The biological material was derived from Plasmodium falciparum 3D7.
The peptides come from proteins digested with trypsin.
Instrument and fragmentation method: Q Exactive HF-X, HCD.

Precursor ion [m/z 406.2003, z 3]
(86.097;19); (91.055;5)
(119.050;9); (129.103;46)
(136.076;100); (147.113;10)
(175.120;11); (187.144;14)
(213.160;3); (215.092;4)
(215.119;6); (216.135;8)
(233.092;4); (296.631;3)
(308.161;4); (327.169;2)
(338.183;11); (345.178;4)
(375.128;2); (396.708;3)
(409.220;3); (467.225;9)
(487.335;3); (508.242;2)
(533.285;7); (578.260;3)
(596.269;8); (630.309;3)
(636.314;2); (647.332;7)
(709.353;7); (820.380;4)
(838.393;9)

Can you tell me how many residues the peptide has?
9 residues in total.

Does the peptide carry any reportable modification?
No, nothing to report.

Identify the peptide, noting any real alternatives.
1. YSKEIEEYR | very high, 99%

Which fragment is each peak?
mz,ion
86.097,imm. L/I
136.076,imm. Y
175.120,y1
216.135,int(SK)
233.092,b2-H2O
327.169,int(SKE-H2O)
338.183,y2
345.178,int(SKE)
467.225,y3
508.242,b4
578.260,y4-H2O
596.269,y4
709.353,y5
820.380,y6-H2O
838.393,y6

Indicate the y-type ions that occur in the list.
y1, y2, y3, y4, y5 and y6.